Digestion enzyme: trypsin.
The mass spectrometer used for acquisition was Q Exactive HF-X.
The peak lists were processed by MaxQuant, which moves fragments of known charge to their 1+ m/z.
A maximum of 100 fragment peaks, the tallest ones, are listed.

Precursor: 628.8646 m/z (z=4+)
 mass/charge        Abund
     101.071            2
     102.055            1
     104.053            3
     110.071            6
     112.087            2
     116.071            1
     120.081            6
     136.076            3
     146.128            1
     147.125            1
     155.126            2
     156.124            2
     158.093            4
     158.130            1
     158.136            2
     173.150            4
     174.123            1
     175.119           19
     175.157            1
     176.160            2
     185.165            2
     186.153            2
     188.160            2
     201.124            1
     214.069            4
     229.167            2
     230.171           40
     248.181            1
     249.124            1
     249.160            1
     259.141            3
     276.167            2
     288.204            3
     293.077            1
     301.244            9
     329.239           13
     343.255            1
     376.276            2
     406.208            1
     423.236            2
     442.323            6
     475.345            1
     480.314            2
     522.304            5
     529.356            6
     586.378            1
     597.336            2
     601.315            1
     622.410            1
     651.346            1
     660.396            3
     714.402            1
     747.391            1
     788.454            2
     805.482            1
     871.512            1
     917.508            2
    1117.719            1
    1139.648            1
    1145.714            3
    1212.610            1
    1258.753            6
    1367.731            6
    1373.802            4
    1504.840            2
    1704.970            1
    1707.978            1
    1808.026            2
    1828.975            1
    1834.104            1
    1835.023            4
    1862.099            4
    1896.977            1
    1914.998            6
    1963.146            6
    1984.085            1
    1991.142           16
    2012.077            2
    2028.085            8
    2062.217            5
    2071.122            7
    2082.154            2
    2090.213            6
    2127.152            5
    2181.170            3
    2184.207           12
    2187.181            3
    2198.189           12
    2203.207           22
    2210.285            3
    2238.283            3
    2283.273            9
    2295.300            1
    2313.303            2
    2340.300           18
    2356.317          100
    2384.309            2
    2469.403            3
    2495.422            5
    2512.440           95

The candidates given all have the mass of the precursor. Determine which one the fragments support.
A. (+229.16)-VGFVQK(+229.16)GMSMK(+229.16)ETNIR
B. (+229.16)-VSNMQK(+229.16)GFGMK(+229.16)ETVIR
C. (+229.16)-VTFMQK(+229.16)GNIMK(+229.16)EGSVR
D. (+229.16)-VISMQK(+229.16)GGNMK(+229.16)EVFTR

Candidate D. The b and y ions that match come to 6 for A, 4 for B, 3 for C and 21 for D.

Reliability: firm, 99%
Peak identities: 175.119 y1, 276.167 y2, 423.236 y3, 522.304 y4, 651.346 y5, 1139.648 y7, 1367.731 y10, 1984.085 y13, 2071.122 y14, 2184.207 y15, 329.239 b1, 442.323 b2, 529.356 b3, 660.396 b4, 788.454 b5, 1145.714 b6, 1373.802 b9, 1504.840 b10, 1862.099 b11, 1991.142 b12, 2090.213 b13, 158.093 y1-NH3, 259.141 y2-NH3, 406.208 y3-NH3, 1707.978 y11-NH3, 1835.023 y12-H2O, 301.244 a1, 1117.719 a6, 1834.104 a11, 1963.146 a12, 2062.217 a13, 2512.440 precursor, 586.378 int(K(+229.16)EV), 101.071 imm Q, 102.055 imm E, 104.053 imm M, 112.087 imm R-NH3, 120.081 imm F, 230.171 intact tag